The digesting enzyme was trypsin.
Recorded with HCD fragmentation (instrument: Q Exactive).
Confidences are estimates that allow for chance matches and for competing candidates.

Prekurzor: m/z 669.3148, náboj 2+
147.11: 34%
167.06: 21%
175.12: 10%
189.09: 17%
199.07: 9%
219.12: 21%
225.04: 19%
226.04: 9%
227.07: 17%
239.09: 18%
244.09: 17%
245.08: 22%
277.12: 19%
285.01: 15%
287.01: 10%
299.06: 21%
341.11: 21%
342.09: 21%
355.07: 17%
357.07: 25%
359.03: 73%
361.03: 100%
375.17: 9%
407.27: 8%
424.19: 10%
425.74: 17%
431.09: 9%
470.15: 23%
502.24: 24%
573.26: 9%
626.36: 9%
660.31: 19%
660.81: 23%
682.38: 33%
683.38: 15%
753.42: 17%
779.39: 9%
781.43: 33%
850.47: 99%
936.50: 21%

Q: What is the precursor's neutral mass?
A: Applying (m/z − 1.00728) × 2 yields 1336.615 Da.

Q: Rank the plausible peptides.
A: QDDEPASSTFIK (very strong)

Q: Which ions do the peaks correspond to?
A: 147.11 -> y1, 227.07 -> b2-NH3, 244.09 -> b2, 341.11 -> b3-H2O, 342.09 -> b3-NH3, 407.27 -> y3, 425.74 -> y8++, 470.15 -> b4-H2O, 660.31 -> p-H2O++, 660.81 -> p-H2O++ iso1, 753.42 -> y7, 850.47 -> y8

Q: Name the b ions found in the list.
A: b2.

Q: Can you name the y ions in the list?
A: y1, y3, y7 and y8.

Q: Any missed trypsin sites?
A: No missed cleavages.

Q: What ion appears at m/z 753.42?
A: At m/z 753.42: y7, corresponding to the last 7 residues (ASSTFIK), charge 1+.